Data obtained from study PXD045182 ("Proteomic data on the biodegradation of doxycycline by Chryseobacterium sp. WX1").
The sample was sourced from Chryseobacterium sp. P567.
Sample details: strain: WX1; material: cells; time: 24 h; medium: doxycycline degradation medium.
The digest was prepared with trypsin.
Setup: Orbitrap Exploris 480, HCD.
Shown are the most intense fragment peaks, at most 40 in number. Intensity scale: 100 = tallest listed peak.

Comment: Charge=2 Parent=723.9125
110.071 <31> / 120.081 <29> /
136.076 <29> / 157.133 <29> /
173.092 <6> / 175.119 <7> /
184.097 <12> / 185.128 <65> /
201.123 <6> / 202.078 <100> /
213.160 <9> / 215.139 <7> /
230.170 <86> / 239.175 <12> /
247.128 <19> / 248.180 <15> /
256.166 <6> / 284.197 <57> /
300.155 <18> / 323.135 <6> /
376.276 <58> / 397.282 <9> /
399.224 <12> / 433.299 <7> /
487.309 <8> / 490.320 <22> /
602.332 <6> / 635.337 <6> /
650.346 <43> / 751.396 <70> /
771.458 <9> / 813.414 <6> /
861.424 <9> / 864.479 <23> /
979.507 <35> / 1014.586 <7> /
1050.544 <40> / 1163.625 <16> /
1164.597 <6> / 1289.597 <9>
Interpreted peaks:
mz,ion
376.28,y1
490.32,y2
650.35,y3
751.40,y4
864.48,y5
979.51,y6
1050.54,y7
1163.63,y8
185.13,b2
284.20,b3
397.28,b4
157.13,a2
213.16,internal-LV
215.14,internal-IT
300.16,internal-LAD
399.22,internal-VLAD
230.17,cleaved tag
Best match: ALVLADITC[Carbamidomethyl]NK[TMT6plex] (99%)
Modifications: carbamidomethylation on C9 and a TMT 6/10/11-plex tag on K11; Chemical formula: C60[13C]4H112N15[15N]O19S; Theoretical neutral mass: 1445.8115 Da; Intensity explained: 63%; Bonds covered: 9 of 10; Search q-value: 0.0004